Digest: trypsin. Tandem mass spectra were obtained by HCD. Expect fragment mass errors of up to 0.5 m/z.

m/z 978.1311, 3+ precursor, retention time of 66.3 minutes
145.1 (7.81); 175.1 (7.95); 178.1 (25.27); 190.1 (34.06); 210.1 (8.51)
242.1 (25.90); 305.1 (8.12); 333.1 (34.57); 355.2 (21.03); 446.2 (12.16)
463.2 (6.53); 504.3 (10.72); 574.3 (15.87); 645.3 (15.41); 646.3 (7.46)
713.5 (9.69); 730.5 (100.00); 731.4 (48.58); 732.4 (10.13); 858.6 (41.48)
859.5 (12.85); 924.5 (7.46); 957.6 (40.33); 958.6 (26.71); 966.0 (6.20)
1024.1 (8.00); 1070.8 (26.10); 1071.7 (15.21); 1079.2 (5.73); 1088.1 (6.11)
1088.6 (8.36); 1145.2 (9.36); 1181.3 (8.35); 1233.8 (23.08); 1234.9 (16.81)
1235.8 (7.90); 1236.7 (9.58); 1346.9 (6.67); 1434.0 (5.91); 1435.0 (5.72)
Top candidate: [+57.0215]-DC[+57.0215]LQALEDGHDTSSIYLVKPENTNR (leaning) or D[+57.0215]C[+57.0215]LQALEDGHDTSSIYLVKPENTNR (doubtful)
Localization is not certain.
Measured neutral mass: 2931.371 Da
Ions assigned (best match):
175.1  y1
305.1  a2
333.1  b2
446.2  b3
504.3  y4
574.3  b4
645.3  b5
646.3  b5 M+1
713.5  y6-NH3
730.5  y6
731.4  y6 M+1
858.6  y7
859.5  y7 M+1
957.6  y8
958.6  y8 M+1
966.0  y17^2+
1070.8  y9
1071.7  y9 M+1
1079.2  y19-H2O^2+
1088.1  y19^2+
1233.8  y10
1234.9  y10 M+1
1346.9  y11
1434.0  y12
1435.0  y12 M+1